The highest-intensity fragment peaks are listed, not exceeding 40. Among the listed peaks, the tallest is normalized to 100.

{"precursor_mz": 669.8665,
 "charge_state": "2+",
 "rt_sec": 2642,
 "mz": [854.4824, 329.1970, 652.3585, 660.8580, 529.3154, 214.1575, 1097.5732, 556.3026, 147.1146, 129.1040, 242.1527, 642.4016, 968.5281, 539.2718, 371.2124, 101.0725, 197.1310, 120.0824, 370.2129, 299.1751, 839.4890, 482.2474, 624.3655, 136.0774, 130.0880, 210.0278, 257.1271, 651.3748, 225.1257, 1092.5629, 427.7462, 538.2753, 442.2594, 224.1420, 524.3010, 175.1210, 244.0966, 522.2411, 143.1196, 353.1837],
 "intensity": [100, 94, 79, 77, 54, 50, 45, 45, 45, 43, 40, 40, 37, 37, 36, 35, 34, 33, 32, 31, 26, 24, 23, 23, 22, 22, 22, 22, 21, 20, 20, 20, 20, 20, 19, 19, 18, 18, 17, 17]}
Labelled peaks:
  175.1210 y1 +R
  329.1970 y3 +PG
  529.3154 y5 +SI
  642.4016 y6 +I
  854.4824 y8 +PD
  427.7462 y8^2
  968.5281 y9 +N
  1097.5732 y10 +E
  242.1527 b2 +QL
  370.2129 y7-H2O^2
  224.1420 b2-H2O
  225.1257 b2-NH3
  353.1837 b3-H2O
  101.0725 a1
  214.1575 a2
  660.8580 prec-H2O^2
  244.0966 int. EN
Peptide: QLENPDISIPGR (90%)
Mods: none
Chemical formula: C57H95N17O20
Intensity explained: 51%
Bond coverage: 7 of 11
From protein: Bacteriocin immunity protein (KII88_04690, A0AB35FYR4)
Position in protein: 67-78
Neutral mass: 1337.718 Da

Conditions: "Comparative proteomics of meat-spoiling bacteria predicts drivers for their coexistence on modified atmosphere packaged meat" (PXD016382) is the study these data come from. Sample conditions: material: bacterial cells; medium: meat simulation medium; time: exponential growth phase. Enzymatic digestion was performed using trypsin. The instrument was Q Exactive HF-X, and the fragmentation method was HCD.